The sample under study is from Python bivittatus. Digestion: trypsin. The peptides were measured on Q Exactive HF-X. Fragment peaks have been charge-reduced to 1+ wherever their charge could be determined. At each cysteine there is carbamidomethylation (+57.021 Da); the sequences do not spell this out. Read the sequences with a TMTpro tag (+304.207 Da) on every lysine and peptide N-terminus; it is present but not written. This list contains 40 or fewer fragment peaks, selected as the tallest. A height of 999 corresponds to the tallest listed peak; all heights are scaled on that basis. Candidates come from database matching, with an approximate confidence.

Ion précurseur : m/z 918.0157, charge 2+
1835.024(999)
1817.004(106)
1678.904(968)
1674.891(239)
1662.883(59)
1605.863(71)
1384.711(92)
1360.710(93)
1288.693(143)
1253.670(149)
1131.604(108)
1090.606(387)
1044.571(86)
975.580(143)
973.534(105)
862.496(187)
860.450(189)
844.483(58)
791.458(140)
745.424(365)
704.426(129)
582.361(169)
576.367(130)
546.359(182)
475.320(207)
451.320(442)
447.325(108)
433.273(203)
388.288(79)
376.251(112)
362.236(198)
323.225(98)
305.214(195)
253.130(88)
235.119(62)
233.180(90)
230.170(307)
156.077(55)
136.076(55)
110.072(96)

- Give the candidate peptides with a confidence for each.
  1) GITQSALDYMK [99%]

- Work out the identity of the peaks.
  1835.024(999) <precursor>
1817.004(106) <none>
1678.904(968) <none>
1674.891(239) <none>
1662.883(59) <none>
1605.863(71) <none>
1384.711(92) <b10>
1360.710(93) <y9>
1288.693(143) <none>
1253.670(149) <b9>
1131.604(108) <y7>
1090.606(387) <b8>
1044.571(86) <y6>
975.580(143) <b7>
973.534(105) <y5>
862.496(187) <b6>
860.450(189) <y4>
844.483(58) <b6-H2O>
791.458(140) <b5>
745.424(365) <y3>
704.426(129) <b4>
582.361(169) <y2>
576.367(130) <b3>
546.359(182) <none>
475.320(207) <b2>
451.320(442) <y1>
447.325(108) <a2>
433.273(203) <none>
388.288(79) <none>
376.251(112) <none>
362.236(198) <b1>
323.225(98) <none>
305.214(195) <tag ion>
253.130(88) <none>
235.119(62) <none>
233.180(90) <none>
230.170(307) <none>
156.077(55) <none>
136.076(55) <imm(Y)>
110.072(96) <none>

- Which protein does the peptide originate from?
  E3 ubiquitin-protein ligase UBR4 (UBR4, A0A9F5IM08), residues 4540 to 4550.

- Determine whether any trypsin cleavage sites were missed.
  No.

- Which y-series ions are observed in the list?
  y1, y2, y3, y4, y5, y6, y7 and y9.

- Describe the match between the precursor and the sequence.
  Theoretical m/z 918.0151; mass error +0.7 ppm.